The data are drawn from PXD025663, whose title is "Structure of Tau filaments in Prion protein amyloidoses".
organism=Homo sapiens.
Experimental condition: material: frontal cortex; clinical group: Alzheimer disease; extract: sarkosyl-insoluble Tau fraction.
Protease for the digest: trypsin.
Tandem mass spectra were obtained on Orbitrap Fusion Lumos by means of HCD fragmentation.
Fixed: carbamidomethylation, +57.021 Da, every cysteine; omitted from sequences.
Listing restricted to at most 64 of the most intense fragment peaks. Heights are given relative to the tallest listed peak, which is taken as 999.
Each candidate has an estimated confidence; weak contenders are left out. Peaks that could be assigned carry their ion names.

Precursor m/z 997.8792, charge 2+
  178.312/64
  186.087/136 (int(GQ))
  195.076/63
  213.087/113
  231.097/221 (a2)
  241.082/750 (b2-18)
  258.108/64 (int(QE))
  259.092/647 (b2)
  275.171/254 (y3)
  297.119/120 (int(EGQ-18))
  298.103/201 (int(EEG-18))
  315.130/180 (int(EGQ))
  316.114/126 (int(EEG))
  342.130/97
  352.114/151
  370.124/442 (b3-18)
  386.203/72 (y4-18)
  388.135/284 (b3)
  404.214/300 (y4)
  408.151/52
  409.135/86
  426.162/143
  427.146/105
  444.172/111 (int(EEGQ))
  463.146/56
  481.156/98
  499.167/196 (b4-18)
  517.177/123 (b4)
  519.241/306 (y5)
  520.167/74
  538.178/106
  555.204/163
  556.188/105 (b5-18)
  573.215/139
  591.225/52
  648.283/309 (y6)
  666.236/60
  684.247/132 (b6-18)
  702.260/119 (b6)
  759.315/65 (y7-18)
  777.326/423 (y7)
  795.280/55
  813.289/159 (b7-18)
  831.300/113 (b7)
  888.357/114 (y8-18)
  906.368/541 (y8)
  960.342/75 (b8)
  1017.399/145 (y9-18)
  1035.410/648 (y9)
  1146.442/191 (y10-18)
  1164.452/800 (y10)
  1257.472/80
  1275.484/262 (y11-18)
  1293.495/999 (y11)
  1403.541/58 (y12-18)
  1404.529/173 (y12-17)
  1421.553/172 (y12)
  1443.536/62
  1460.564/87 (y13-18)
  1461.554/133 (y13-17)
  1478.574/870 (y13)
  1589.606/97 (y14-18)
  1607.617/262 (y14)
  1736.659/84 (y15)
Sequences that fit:
#1 EEEEGQEEEEEEDEGAK	0.99
Modifications: none
Calculated monoisotopic mass: 1993.7396 Da
Error: +2.1 ppm
Share of listed intensity explained: 87%
Bonds covered: 13 of 16
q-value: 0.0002
From protein: Neurofilament medium polypeptide (NEFM, P07197)
Neutral mass: 1993.744 Da